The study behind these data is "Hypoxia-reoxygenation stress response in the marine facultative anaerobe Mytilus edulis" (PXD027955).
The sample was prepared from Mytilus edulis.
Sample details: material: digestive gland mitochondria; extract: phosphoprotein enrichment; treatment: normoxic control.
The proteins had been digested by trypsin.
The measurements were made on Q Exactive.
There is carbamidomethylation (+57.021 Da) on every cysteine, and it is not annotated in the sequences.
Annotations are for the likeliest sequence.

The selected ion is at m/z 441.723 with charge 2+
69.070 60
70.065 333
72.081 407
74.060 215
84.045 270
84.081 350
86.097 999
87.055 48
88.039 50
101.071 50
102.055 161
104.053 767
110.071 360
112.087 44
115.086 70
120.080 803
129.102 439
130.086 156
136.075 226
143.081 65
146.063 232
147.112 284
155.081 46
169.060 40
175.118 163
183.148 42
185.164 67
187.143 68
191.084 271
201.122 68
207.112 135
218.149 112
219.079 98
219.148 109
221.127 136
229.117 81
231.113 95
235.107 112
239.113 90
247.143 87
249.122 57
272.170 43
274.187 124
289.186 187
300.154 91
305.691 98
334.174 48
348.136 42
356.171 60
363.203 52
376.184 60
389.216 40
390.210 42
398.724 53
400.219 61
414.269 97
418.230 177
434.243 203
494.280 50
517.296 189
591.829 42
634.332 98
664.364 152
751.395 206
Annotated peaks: {"147.112": "y1", "218.149": "y2", "289.186": "y3", "418.230": "y4", "517.296": "y5", "664.364": "y6", "751.395": "y7", "219.079": "b2", "129.102": "y1-H2O", "130.086": "y1-NH3", "201.122": "y2-NH3", "400.219": "y4-H2O", "348.136": "b3-H2O", "191.084": "a2", "300.154": "internal-VEA", "334.174": "internal-SFV", "376.184": "internal-FVE", "72.081": "immonium V", "84.045": "immonium E-H2O", "84.081": "immonium K-NH3", "102.055": "immonium E", "104.053": "immonium M", "120.080": "immonium F"}
Peptide: MSFVEAAK, secure
Matched intensity: 52%
Backbone bonds with an ion: 7 of 7
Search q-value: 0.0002
Protein: inositol-polyphosphate 5-phosphatase (MEDL_15374, A0A8S3QWF1)
Residues: 519-526
Protein's organism: Mytilus edulis
Measured neutral mass: 881.431 Da